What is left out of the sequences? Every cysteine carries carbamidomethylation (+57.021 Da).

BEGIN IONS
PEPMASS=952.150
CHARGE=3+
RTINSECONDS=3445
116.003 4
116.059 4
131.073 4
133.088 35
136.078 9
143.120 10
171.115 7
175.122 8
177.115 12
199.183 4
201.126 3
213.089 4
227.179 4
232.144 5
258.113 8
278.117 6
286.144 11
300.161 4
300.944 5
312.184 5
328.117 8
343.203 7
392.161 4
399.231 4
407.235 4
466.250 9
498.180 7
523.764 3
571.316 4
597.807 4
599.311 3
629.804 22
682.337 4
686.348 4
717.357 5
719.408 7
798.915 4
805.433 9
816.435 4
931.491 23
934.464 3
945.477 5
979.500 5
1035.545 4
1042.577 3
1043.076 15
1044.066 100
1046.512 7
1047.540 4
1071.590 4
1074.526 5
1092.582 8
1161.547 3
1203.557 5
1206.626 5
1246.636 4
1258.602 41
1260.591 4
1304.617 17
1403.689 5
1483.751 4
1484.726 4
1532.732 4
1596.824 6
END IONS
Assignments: 136.078 = imm. Y; 143.120 = a2; 171.115 = b2; 175.122 = y1; 258.113 = EGA internal; 286.144 = b3; 300.161 = IEG internal; 312.184 = y2; 328.117 = PDD internal; 392.161 = NYN internal; 399.231 = b4; 466.250 = y7++; 523.764 = y8++; 629.804 = y10++; 686.348 = y11++; 719.408 = y5; 798.915 = b15++; 816.435 = y6-H2O; 931.491 = y7; 979.500 = b10; 1046.512 = y8; 1092.582 = b11; 1161.547 = y9; 1206.626 = b12; 1258.602 = y10; 1483.751 = b14; 1596.824 = b15
What it could be:
- GIDIEGASHVINYNLPDDPDFFIHR | 99%
Explained intensity: 42% | Backbone bonds with an ion: 14 of 24 | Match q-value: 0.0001 | Protein match: DEAD-box ATP-dependent RNA helicase CshB (cshB, A0A1D2K914) | Residues: 309-333 | Measured neutral mass: 2853.428 Da | Order not shown by the fragments: G1-I2, E5-V10, Y13-N14, P19-D20, F21-I23

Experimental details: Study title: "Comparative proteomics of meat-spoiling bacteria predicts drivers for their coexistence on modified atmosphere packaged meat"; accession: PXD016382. enzyme=trypsin. Fragmentation by HCD; spectra measured on Q Exactive HF-X.